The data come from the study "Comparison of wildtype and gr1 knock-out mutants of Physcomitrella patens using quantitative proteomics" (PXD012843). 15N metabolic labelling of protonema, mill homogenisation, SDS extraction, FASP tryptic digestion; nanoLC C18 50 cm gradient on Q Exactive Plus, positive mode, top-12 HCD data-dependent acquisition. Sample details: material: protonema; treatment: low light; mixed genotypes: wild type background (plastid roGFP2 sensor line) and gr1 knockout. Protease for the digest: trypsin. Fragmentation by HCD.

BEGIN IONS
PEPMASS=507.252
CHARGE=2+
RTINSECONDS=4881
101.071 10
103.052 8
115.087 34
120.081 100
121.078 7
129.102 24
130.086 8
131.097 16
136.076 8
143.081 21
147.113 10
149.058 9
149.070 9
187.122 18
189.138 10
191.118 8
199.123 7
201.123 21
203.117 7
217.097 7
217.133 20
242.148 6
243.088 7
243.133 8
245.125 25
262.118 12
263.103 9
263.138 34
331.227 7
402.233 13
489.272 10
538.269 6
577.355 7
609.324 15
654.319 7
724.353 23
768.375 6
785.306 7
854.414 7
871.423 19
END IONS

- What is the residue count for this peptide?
  The peptide is 9 residues long.

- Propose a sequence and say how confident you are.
    AAFDTPTYK, firm

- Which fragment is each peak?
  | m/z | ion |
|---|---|
| 120.081 | imm. F |
| 115.087 | a2 |
| 129.102 | y1-H2O |
| 724.353 | y6 |
| 143.081 | b2 |
| 871.423 | y7 |
| 609.324 | y5 |
| 147.113 | y1 |
| 263.103 | FD internal |
| 136.076 | imm. Y |
| 130.086 | y1-NH3 |

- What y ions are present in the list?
  y1, y5, y6 and y7.

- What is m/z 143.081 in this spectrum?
  m/z 143.081 is b2: the first 2 residues (AA), charge 1+.

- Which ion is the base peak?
  m/z 120.081 is assigned as imm. F, that is, the immonium ion of phenylalanine.

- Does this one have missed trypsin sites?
  No site was missed.